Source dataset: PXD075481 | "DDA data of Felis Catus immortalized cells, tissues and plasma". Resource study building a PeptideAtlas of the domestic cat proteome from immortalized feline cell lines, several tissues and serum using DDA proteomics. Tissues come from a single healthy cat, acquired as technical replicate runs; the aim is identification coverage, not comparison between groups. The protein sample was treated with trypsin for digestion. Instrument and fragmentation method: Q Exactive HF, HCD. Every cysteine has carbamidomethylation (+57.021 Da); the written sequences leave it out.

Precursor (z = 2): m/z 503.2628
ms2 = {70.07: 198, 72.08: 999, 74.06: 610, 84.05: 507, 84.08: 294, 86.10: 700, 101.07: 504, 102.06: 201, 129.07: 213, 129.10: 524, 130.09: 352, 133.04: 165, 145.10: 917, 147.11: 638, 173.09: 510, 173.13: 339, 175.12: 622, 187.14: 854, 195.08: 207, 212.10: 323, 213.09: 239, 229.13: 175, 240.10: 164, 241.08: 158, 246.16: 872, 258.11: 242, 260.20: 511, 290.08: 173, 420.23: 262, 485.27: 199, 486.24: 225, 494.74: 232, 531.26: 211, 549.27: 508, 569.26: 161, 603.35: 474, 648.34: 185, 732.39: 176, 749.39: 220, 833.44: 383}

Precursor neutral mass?
1004.511 Da, from (m/z − 1.00728) × 2.

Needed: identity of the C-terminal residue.
It is arginine (R).

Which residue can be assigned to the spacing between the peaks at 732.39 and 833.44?
The step is 101.05; threonine (T) has residue mass 101.05 and matches it.

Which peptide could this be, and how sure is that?
* TATESEVLR, probability 0.99

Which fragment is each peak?
72.08 V immonium; 145.10 a2; 86.10 L/I immonium; 175.12 y1; 74.06 a1; 173.09 b2; 84.05 E-H2O immonium; 603.35 y5; 833.44 y7; 102.06 E immonium; 732.39 y6